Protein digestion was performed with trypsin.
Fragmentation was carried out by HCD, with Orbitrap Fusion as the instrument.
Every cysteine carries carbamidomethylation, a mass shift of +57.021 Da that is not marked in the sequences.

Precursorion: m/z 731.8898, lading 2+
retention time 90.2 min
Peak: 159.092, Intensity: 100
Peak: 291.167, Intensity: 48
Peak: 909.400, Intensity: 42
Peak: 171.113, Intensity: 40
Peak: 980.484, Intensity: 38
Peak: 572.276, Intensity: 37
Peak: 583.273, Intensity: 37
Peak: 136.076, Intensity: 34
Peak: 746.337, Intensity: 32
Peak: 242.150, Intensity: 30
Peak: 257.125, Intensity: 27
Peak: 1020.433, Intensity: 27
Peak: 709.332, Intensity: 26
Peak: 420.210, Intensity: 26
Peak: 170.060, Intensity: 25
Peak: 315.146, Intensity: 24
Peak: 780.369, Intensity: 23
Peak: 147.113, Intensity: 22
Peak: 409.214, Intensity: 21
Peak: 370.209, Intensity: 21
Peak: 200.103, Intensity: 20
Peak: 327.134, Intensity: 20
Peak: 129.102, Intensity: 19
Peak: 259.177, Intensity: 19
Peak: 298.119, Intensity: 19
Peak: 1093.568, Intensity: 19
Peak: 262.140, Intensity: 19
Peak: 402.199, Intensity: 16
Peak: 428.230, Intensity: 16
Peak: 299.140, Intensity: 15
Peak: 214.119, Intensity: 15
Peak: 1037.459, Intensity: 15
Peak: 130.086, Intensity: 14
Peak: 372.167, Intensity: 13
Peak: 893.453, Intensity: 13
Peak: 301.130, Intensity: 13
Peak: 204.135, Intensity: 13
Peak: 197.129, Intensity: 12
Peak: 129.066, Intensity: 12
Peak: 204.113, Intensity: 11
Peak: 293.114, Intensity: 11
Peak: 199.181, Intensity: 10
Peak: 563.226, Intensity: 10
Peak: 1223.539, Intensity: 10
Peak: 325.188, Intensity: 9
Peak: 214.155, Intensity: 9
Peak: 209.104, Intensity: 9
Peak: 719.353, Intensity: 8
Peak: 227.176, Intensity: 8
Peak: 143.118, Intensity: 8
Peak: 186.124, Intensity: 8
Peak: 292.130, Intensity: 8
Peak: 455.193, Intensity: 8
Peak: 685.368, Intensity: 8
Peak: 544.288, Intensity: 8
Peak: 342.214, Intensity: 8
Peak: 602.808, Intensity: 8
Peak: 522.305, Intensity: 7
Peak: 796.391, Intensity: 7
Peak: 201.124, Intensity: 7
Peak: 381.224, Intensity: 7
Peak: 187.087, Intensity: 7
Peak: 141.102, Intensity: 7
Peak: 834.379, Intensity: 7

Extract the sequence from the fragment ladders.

From precursor m/z 731.8898 and charge 2+, the neutral mass comes to 1461.765 Da.

Reading the y ions from the C-terminus, with water plus a proton (19.018) as the start:
y1 147.113: +128.095 = K
y2 262.140: +115.027 = D
y4 572.276: +310.136 = possibly F + Y (order not shown)
y5 709.332: +137.056 = H
y6 780.369: +71.037 = A
y7 893.453: +113.084 = L/I
y8 980.484: +87.031 = S
y9 1093.568: +113.084 = L/I
Last y ion to MH+: 369.20 = a gap of unknown composition

Stepping through the b ions from the N-terminus, beginning from a proton (1.007):
b2 171.113: +170.106 = possibly A + V, or G + L/I (order not shown)
b3 242.150: +71.037 = A
b4 370.209: +128.059 = Q

Together the steps give [gap 170.106]AQLSLAH[gap 310.136]DK, with each open stretch written as its mass. Each L may be isoleucine.

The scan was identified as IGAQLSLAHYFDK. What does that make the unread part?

170.106: IG, 170.106 by calculation
310.136: YF, 310.132 by calculation
Its calculated mass is 1461.762 Da, and the precursor gives 1461.765.

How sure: 99%
Peak identities: 147.11 = y_1; 262.14 = y_2; 572.28 = y_4; 709.33 = y_5; 780.37 = y_6; 893.45 = y_7; 980.48 = y_8; 1093.57 = y_9; 171.11 = b_2; 242.15 = b_3; 370.21 = b_4; 129.10 = y_1-H2O; 130.09 = y_1-NH3; 602.81 = y_10-NH3^2+; 143.12 = a_2; 214.16 = a_3; 342.21 = a_4; 257.13 = internal GAQ; 372.17 = internal AHY; 563.23 = internal HYFD; 136.08 = imm Y